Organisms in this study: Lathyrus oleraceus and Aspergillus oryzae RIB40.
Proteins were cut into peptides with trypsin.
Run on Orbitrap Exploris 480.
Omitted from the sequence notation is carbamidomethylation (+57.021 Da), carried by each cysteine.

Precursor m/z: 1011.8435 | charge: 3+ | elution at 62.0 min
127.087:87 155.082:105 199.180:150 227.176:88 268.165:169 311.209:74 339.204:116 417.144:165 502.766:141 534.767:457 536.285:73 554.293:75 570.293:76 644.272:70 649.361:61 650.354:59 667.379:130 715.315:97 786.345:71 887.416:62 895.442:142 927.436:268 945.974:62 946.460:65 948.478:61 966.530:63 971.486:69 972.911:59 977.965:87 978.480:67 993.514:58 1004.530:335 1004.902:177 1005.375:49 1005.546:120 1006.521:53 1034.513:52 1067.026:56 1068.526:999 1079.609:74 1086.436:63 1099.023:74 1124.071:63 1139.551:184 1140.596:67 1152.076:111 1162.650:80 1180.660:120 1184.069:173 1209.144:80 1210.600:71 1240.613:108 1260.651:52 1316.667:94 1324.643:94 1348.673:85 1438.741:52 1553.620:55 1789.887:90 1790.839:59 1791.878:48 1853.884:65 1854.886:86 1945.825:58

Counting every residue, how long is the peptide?
29 residues.

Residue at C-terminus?
Arginine, R.

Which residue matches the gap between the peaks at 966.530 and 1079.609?
The match is leucine or isoleucine (L/I): gap 113.079, residue mass 113.084.

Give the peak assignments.
971.486 y8, 1068.526 y9, 534.767 y9²⁺, 1139.551 y10, 570.293 y10²⁺, 1210.600 y11, 1324.643 y12, 1853.884 y17, 927.436 y17²⁺, 977.965 y18²⁺, 1034.513 y19²⁺, 1099.023 y20²⁺, 1184.069 y22²⁺, 1240.613 y23²⁺, 155.082 b2, 268.165 b3, 339.204 b4, 554.293 b6, 667.379 b7, 966.530 b10, 1079.609 b11, 1180.660 b12, 1004.530 y9-CH4SO, 502.766 y9-CH4SO²⁺, 1260.651 y12-CH4SO, 895.442 y17-CH4SO²⁺, 1067.026 y20-CH4SO²⁺, 1152.076 y22-CH4SO²⁺, 536.285 b6-H2O, 649.361 b7-H2O, 650.354 b7-NH3, 1162.650 b12-H2O, 127.087 a2, 311.209 a4, 417.144 int(PM(+15.99)GD), 644.272 int(PM(+15.99)GDIN), 1854.886 y17 iso1

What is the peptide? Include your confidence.
GPLASQLGLELTPM(+15.99)GDINAAPPM(+15.99)HQTSVR (high)

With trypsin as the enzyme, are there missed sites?
No, none.

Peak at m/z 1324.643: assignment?
The peak at m/z 1324.643 is assigned to y12, which represents the last 12 residues (NAAPPMHQTSVR), charge 1+.

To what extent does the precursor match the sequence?
The m/z calculates to 1011.8426, so the error is +0.9 ppm.